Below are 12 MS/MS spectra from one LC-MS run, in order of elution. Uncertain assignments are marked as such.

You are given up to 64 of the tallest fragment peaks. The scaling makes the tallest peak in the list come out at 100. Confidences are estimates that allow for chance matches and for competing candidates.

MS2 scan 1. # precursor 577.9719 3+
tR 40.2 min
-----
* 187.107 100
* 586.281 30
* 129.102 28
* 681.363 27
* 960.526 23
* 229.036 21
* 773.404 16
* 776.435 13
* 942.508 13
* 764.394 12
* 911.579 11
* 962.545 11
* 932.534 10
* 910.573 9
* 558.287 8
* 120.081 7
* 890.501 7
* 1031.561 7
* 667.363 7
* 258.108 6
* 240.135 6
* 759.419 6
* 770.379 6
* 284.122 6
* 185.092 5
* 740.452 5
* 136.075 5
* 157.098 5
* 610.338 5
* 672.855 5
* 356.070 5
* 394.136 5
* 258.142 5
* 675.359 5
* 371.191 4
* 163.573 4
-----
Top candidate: KEN(+0.98)AAAPSPVRAPAPSPA
ID confidence: high
Lower-ranked matches: nothing close
Share of listed intensity explained: 57%
Species: Homo sapiens
Precursor neutral mass: 1730.894 Da
What each peak is: y2 = 187.11, y4 = 371.19, y10 = 962.55, b2 = 258.14, b6 = 586.28, b8 = 770.38, b14++ = 681.36, b16++ = 773.40, y11-H2O = 1031.56, b2-H2O = 240.14, b14-NH3++ = 672.86, b16-H2O++ = 764.39, a6 = 558.29, int. PS-CO = 157.10, int. PS = 185.09, int. N(+0.98)AA = 258.11

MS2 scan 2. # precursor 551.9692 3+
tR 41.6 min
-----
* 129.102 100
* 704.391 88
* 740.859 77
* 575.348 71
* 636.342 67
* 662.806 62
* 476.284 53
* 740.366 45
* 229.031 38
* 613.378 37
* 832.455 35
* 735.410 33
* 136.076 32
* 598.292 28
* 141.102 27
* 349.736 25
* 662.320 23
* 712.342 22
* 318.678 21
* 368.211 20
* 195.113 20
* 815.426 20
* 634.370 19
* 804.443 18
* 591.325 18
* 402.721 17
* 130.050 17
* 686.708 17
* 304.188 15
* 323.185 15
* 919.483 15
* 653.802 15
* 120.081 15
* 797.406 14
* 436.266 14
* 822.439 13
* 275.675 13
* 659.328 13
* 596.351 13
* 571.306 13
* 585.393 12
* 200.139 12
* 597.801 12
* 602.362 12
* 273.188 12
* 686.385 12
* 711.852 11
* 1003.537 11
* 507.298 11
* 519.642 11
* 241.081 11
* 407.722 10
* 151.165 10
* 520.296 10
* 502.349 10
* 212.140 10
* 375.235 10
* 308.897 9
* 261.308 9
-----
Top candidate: KH(+57.02)IAEVSQEVTRSL
ID confidence: moderate
Lower-ranked matches: (+57.02)-KHIAEVSQEVTRSL - very low
These differ only in where the modification sits.
Precursor neutral mass: 1652.886 Da
What each peak is under the best match: y3 = 375.24, y4 = 476.28, y5 = 575.35, y6 = 704.39, y7 = 832.46, y8 = 919.48, b2 = 323.19, b3 = 436.27, b4 = 507.30, b5 = 636.34, b5++ = 318.68, b6 = 735.41, b6++ = 368.21, b7 = 822.44, y6-H2O = 686.39, y7-NH3 = 815.43, y7-H2O++ = 407.72, b7-H2O = 804.44, b7-H2O++ = 402.72

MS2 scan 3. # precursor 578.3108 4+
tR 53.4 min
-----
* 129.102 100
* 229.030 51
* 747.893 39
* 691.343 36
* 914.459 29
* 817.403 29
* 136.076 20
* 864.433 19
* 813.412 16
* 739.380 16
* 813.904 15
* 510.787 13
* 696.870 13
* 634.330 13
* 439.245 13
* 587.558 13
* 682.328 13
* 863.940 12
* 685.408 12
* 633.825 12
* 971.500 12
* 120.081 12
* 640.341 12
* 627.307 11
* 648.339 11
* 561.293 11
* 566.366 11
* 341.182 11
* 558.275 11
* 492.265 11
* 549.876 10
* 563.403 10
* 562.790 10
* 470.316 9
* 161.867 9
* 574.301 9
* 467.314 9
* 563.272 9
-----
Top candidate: KGAILTTMLATRNFSGGKSGGN(+0.98)K
ID confidence: low
Lower-ranked matches: KGAILTTMLATRN(+0.98)FSGGKSGGNK - very low
These differ only in where the modification sits.
Precursor neutral mass: 2309.214 Da
What each peak is under the best match: y7 = 648.34, y14++ = 691.34, y15++ = 747.89, y16++ = 813.41, y17++ = 863.94, y18++ = 914.46, y1-H2O = 129.10, y15-NH3++ = 739.38, b3-H2O++ = 120.08, b6-H2O = 566.37

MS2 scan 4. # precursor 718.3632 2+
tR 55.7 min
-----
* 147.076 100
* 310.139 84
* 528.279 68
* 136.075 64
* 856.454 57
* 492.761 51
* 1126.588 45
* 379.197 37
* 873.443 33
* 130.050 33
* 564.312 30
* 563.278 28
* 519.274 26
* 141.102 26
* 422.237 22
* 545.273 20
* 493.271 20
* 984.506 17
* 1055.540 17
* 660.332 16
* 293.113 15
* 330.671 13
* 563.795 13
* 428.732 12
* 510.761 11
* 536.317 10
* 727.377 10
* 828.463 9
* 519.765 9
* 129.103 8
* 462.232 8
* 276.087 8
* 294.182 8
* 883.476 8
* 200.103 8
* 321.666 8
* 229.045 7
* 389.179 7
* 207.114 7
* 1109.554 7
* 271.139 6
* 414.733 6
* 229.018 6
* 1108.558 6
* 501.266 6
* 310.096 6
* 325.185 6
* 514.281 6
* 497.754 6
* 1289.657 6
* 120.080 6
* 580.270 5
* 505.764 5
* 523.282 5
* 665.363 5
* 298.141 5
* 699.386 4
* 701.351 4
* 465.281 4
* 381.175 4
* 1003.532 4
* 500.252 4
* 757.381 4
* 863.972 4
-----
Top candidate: GKEFTPPVQAAYQ
ID confidence: moderate
Lower-ranked matches: KE(+57.02)FTPPVQAAYQ - very low
The fragments do not clearly separate these candidates.
Precursor neutral mass: 1434.712 Da
What each peak is under the best match: y1 = 147.08, y2 = 310.14, y3 = 381.18, y5 = 580.27, y8 = 873.44, b4 = 462.23, b5 = 563.28, b6 = 660.33, b6++ = 330.67, b7 = 757.38, b7++ = 379.20, b8 = 856.45, b8++ = 428.73, b9 = 984.51, b9++ = 492.76, b10 = 1055.54, b10++ = 528.28, b11 = 1126.59, b11++ = 563.80, b12 = 1289.66, y1-NH3 = 130.05, y2-NH3 = 293.11, b3-NH3 = 298.14, b5-H2O = 545.27, b6-H2O++ = 321.67, b10-H2O++ = 519.27, b10-NH3++ = 519.77, b11-NH3 = 1109.55, a8 = 828.46, int. QA = 200.10, int. QAA = 271.14, int. PPV = 294.18, int. PVQ = 325.19, int. PPVQ = 422.24, int. PPVQAA = 564.31, imm. F = 120.08, imm. Y = 136.08

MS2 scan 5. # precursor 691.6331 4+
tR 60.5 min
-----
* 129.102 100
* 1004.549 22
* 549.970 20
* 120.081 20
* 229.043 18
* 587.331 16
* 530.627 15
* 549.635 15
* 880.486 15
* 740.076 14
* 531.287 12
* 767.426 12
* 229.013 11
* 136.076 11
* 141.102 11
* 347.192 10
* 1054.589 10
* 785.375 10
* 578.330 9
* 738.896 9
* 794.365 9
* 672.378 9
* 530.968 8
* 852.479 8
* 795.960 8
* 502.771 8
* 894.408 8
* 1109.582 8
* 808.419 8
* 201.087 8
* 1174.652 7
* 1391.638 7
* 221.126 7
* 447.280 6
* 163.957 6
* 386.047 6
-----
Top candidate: KLVGGTTPGKGGQTH(+57.02)LGLPVFNTVKEA
ID confidence: very low
Lower-ranked matches: KLVGGTTPGK(+57.02)GGQTHLGLPVFNTVKEA - very low
These differ only in where the modification sits.
Precursor neutral mass: 2762.503 Da
What each peak is under the best match: y3 = 347.19, y7 = 808.42, y9 = 1004.55, y9++ = 502.77, y11 = 1174.65, b15++ = 738.90, b16+++ = 530.63, b17+++ = 549.64, b18++ = 880.49, b18+++ = 587.33, y2-H2O = 201.09, imm. F = 120.08, b17+++ M+1 = 549.97

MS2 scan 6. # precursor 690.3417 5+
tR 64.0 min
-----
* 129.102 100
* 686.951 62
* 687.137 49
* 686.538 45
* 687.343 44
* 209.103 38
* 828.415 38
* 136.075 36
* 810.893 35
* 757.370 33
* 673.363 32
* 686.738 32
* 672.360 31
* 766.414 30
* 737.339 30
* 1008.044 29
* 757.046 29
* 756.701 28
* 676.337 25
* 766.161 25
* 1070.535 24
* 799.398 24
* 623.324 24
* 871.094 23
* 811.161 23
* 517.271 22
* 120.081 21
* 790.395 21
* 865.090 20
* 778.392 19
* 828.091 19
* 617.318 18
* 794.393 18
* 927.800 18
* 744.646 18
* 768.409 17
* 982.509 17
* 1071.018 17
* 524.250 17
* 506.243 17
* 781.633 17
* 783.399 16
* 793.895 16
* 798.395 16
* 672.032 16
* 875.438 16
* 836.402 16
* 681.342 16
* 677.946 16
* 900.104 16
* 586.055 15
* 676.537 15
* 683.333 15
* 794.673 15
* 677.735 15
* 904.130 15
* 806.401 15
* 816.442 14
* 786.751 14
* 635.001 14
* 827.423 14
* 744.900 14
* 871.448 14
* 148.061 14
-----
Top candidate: KENMYAVQTLKDFQYVDRDGKDQGVNVRE with an M+2 precursor
ID confidence: moderate
Lower-ranked matches: nothing close
Precursor neutral mass: 3446.672 Da (M+2 peak)
What each peak is: y1 = 148.06, y4 = 517.27, y6 = 673.36, y14++ = 793.90, y15++ = 875.44, y19+++ = 756.70, y20+++ = 794.39, y21+++ = 828.09, b6 = 737.34, b7 = 836.40, y7-H2O = 783.40, b9-H2O++ = 524.25, parent-NH3^5 = 686.54, imm. F = 120.08, imm. Y = 136.08, parent-NH3^5 M+1 = 686.74

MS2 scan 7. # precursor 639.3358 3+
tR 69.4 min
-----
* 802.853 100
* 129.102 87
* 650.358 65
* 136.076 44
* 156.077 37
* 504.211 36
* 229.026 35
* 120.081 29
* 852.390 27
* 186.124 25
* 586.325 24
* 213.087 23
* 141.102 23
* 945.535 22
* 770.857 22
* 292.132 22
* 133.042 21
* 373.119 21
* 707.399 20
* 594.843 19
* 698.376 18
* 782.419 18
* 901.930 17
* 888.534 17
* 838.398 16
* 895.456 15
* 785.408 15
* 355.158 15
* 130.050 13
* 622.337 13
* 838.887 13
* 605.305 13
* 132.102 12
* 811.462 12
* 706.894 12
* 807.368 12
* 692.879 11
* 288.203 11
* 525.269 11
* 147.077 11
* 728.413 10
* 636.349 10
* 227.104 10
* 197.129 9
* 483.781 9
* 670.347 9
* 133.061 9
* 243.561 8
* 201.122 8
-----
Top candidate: KAAVK(+57.02)GYLGPEQLPDC(+57.02)L
ID confidence: very low
Lower-ranked matches: K(+57.02)AAVKGYLGPEQLPDC(+57.02)L - very low; (+57.02)-KAAVKGYLGPEQLPDC(+57.02)L - very low
These differ only in where the modification sits.
Precursor neutral mass: 1914.986 Da
What each peak is under the best match: y1 = 132.10, y2 = 292.13, y4 = 504.21, b8 = 888.53, b9 = 945.54, b11++ = 586.33, b12++ = 650.36, b13++ = 706.89, b13-NH3++ = 698.38, int. PEQ = 355.16, int. PDC(+57.02) = 373.12, imm. C(cam) = 133.04, imm. Y = 136.08

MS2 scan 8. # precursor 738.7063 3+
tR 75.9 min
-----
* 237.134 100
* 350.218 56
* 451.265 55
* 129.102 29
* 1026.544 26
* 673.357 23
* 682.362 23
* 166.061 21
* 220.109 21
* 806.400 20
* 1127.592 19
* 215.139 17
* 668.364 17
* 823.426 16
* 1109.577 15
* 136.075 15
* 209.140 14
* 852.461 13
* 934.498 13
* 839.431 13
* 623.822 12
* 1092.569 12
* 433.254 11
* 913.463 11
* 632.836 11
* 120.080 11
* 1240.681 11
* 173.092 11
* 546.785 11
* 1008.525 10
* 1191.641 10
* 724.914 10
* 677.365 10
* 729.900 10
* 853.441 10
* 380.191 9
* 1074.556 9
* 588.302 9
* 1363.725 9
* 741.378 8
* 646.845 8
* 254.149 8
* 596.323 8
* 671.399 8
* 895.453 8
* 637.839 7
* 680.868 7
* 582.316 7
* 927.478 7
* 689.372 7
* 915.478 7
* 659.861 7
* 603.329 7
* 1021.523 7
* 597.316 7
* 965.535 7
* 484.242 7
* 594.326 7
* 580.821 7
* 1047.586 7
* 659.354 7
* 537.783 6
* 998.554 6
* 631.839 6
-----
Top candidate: KGDGPVQGIINFEQKESN(+0.98)GPV
ID confidence: low
Lower-ranked matches: KGDGPVQGIIN(+0.98)FEQKESNGPV - very low
These differ only in where the modification sits.
Precursor neutral mass: 2213.097 Da
What each peak is under the best match: y2 = 215.14, b7 = 682.36, b9 = 852.46, b10 = 965.54, y3-H2O = 254.15, imm. F = 120.08

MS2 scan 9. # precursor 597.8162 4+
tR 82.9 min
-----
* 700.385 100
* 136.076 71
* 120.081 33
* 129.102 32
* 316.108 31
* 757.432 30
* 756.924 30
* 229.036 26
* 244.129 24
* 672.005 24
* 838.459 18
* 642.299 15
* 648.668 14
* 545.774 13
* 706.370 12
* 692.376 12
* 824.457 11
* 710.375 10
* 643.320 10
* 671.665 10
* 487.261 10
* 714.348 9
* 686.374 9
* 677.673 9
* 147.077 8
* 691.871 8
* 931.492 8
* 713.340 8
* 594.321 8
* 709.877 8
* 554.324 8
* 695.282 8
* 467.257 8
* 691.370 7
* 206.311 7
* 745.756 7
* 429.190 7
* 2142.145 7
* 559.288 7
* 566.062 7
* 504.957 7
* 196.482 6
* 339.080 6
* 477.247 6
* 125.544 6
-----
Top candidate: KSRN(+0.98)NILRTSLDLYANVIHC(+57.02)
ID confidence: moderate
Lower-ranked matches: KSRNN(+0.98)ILRTSLDLYANVIHC(+57.02) - very low
These differ only in where the modification sits.
Species: Homo sapiens
Precursor neutral mass: 2387.236 Da
What each peak is under the best match: y2 = 316.11, y3 = 429.19, y5 = 642.30, y6 = 713.34, b4 = 487.26, b12++ = 700.39, b12+++ = 467.26, b13++ = 756.92, b13+++ = 504.96, b14++ = 838.46, b12-H2O++ = 691.37, b12-NH3++ = 691.87, imm. Y = 136.08, b12-NH3++ M+1 = 692.38, b13++ M+1 = 757.43

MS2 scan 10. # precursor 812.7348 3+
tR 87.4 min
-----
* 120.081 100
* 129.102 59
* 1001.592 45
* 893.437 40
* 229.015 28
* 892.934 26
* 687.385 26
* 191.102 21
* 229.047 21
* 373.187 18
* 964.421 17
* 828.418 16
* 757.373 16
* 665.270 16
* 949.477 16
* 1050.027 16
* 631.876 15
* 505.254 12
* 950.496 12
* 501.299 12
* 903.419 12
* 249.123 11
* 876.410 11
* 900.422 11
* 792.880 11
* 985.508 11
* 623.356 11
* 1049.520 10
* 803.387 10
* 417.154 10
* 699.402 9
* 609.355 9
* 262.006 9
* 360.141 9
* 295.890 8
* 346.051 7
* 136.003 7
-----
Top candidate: KQAADQMKNQEQLAAELAEFTA with an M+1 precursor
ID confidence: high
Lower-ranked matches: nothing close
Share of listed intensity explained: 41%
Species: Homo sapiens
Precursor neutral mass: 2435.183 Da (M+1 peak)
What each peak is: y2 = 191.10, b13++ = 757.37, b14++ = 792.88, b15++ = 828.42, b16++ = 892.93, b17++ = 949.48, b19++ = 1049.52, b2-H2O++ = 120.08, b5-NH3++ = 249.12, b16++ M+1 = 893.44, b19++ M+1 = 1050.03

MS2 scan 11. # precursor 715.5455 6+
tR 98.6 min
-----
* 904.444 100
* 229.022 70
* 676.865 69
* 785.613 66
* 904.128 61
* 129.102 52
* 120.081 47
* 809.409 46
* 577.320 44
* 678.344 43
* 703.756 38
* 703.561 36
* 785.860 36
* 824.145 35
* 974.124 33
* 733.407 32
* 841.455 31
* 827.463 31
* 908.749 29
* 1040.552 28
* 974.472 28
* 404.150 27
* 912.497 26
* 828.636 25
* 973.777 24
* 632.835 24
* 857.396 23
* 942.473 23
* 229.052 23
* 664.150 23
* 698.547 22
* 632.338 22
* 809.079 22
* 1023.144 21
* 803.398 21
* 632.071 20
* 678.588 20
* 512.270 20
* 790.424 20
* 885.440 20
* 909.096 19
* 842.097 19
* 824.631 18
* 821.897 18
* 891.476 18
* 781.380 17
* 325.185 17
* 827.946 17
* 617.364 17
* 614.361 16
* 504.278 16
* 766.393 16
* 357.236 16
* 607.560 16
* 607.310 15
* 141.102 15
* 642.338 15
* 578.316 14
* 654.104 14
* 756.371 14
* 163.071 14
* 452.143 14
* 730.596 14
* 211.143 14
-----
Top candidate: no confident match
Precursor neutral mass: 4287.229 Da

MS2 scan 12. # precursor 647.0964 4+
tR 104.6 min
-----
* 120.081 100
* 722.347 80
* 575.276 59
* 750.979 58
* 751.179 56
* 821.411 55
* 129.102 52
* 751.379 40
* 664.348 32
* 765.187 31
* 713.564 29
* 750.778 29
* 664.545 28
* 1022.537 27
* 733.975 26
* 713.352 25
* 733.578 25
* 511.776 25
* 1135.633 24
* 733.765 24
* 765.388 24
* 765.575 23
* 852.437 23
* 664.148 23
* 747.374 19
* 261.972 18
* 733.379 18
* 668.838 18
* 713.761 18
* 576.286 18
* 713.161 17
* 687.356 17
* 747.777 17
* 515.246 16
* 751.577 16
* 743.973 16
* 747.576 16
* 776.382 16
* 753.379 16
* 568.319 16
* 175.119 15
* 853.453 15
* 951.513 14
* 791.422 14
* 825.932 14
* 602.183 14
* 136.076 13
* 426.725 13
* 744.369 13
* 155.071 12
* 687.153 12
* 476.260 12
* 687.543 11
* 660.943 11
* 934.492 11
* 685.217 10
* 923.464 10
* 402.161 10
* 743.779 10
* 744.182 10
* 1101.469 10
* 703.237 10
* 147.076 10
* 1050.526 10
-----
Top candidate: KGHMLADVVAIIGTQDIVFGEVDR with an M+2 precursor
ID confidence: high
Lower-ranked matches: nothing close
Share of listed intensity explained: 34%
Species: Homo sapiens
Precursor neutral mass: 2584.356 Da (M+2 peak)
What each peak is: y1 = 175.12, y5 = 575.28, y6 = 722.35, y7 = 821.41, y8 = 934.49, b7 = 753.38, b8 = 852.44, b8++ = 426.73, b9 = 951.51, b9++ = 476.26, b10 = 1022.54, b10++ = 511.78, b11 = 1135.63, b11++ = 568.32, int. GTQD = 402.16, imm. F = 120.08

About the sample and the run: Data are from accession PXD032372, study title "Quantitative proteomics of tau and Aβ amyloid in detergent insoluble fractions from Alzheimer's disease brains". Derived from Homo sapiens. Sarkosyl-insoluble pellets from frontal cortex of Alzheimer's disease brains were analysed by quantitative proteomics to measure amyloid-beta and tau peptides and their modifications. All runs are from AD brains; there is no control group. Recorded for this sample: material: frontal cortex; clinical group: Alzheimer's disease. The peptides come from proteins digested with Lys-N. For these measurements the instrument was Orbitrap Eclipse and fragmentation was done by HCD.